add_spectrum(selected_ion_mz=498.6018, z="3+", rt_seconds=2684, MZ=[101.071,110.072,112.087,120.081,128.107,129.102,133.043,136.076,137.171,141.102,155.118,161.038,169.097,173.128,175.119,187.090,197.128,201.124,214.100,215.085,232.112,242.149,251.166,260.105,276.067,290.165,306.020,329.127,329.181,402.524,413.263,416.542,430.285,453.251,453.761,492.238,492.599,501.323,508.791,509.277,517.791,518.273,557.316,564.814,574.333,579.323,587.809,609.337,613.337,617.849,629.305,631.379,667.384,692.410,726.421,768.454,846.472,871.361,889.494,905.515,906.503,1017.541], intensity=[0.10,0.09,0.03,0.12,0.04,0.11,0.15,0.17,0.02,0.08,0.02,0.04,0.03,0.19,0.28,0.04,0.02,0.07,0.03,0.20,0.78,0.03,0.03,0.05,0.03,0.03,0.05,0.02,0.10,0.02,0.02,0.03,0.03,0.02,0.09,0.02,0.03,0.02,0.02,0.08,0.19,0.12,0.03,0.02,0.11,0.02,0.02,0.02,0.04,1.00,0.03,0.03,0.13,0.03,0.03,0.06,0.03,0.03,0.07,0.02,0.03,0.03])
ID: C[+57.0215]VSIQYLEAVRR
P(correct): 0.99
Modifications: carbamidomethylation on C1
Precursor error: +1.0 ppm
Matched intensity: 73%
Bonds covered: 8 of 11
Organism: Homo sapiens
Neutral mass: 1492.784 Da
Order not fixed by the main ion series: Y6-E8, V10-R11
Explained peaks:
175.119	y1
430.285	y3
501.323	y4
251.166	y4++
906.503	y7
453.761	y7++
517.791	y8++
574.333	y9++
617.849	y10++
667.384	y11++
260.105	b2
413.263	y3-NH3
613.337	y5-NH3
726.421	y6-NH3
889.494	y7-NH3
1017.541	y8-NH3
508.791	y8-H2O++
509.277	y8-NH3++
609.337	y10-NH3++
329.127	b3-H2O
133.043	a1
232.112	a2
492.599	precursor-H2O+++
173.128	int SI-CO
201.124	int SI
242.149	int IQ
329.181	int SIQ
101.071	imm. Q
112.087	imm. R-NH3
136.076	imm. Y

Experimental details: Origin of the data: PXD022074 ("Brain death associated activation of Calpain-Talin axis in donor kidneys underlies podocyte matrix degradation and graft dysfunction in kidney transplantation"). The material is from Homo sapiens. Sample conditions: run type: fraction series; material: kidney cortex biopsy, pooled; fraction: gel slice 15. The proteins had been digested by trypsin. The peptides were measured on Q Exactive HF.